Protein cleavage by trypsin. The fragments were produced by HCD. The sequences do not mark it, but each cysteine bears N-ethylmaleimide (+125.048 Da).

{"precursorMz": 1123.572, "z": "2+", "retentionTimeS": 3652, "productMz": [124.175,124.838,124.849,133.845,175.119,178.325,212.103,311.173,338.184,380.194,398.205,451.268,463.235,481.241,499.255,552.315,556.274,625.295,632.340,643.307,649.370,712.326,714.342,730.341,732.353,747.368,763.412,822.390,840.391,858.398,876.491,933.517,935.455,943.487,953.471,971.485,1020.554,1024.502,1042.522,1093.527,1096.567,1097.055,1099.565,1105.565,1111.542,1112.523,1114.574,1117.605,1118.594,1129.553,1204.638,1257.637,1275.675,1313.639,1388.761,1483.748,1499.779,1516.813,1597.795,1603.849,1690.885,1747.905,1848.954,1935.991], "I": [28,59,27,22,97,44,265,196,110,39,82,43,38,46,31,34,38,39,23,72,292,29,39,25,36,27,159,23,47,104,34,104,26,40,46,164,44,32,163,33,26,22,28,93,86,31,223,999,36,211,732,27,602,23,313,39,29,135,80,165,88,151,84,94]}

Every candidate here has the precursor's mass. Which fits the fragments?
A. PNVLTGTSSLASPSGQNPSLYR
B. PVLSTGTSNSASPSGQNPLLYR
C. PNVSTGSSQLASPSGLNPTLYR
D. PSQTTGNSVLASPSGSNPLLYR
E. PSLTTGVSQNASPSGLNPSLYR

C; PNVSTGSSQLASPSGLNPTLYR. Compare the matched b and y ions: 6 for A, 3 for B, 33 for C, 3 for D and 3 for E.

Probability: 0.99
Peak annotations: [(175.119, "y(1) +R"), (338.184, "y(2) +Y"), (451.268, "y(3) +L"), (552.315, "y(4) +T"), (649.370, "y(5) +P"), (763.412, "y(6) +N"), (876.491, "y(7) +L"), (933.517, "y(8) +G"), (1020.554, "y(9) +S"), (1117.605, "y(10) +P"), (1204.638, "y(11) +S"), (1275.675, "y(12) +A"), (1388.761, "y(13) +L"), (1516.813, "y(14) +Q"), (1603.849, "y(15) +S"), (1690.885, "y(16) +S"), (1747.905, "y(17) +G"), (1848.954, "y(18) +T"), (1935.991, "y(19) +S"), (212.103, "b(2) +PN"), (311.173, "b(3) +V"), (398.205, "b(4) +S"), (499.255, "b(5) +T"), (556.274, "b(6) +G"), (643.307, "b(7) +S"), (730.341, "b(8) +S"), (858.398, "b(9) +Q"), (971.485, "b(10) +L"), (1042.522, "b(11) +A"), (1129.553, "b(12) +S"), (1313.639, "b(14) +PS"), (1483.748, "b(16) +GL"), (1597.795, "b(17) +N"), (632.340, "y(5)-NH3"), (1499.779, "y(14)-NH3"), (380.194, "b(4)-H2O"), (481.241, "b(5)-H2O"), (625.295, "b(7)-H2O"), (712.326, "b(8)-H2O"), (840.391, "b(9)-H2O"), (953.471, "b(10)-H2O"), (1024.502, "b(11)-H2O"), (1111.542, "b(12)-H2O"), (1112.523, "b(12)-NH3"), (943.487, "a(10)"), (1114.574, "p-H2O^2")]